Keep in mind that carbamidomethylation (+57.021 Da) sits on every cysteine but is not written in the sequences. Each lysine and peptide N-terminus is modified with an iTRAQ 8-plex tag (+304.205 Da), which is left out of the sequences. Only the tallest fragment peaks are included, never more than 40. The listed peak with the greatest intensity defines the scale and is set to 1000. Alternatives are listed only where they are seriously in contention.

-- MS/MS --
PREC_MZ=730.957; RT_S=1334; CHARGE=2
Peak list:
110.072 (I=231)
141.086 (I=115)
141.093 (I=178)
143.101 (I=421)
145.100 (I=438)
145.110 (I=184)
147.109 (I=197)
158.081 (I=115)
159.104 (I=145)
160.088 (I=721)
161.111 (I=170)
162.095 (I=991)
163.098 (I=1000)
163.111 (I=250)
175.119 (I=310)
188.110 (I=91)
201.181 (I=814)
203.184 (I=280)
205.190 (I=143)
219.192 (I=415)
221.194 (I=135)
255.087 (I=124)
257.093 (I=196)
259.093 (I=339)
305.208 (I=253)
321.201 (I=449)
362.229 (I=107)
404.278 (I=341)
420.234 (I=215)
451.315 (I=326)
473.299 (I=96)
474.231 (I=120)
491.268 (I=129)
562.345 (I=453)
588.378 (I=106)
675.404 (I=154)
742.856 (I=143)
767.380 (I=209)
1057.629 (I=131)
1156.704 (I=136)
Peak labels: [(451.32, "y1 +K"), (588.38, "y2 +H"), (675.40, "y3 +S"), (1057.63, "y7"), (404.28, "b1 +V"), (473.30, "b2-H2O"), (110.07, "immonium H"), (305.21, "cleaved tag")]
Peptide matches:
- VSPVVSHK (0.90)
Elemental formula: C52[13C]14H113N17[15N]2O17 | Explained intensity: 14% | Organism: Homo sapiens | Precursor neutral mass: 1459.899 Da

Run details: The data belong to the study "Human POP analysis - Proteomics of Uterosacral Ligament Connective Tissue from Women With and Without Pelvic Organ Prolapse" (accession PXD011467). Organism: Homo sapiens. Experimental condition: material: uterosacral ligament connective tissue. Protein cleavage by trypsin. The measurements were made on Q Exactive.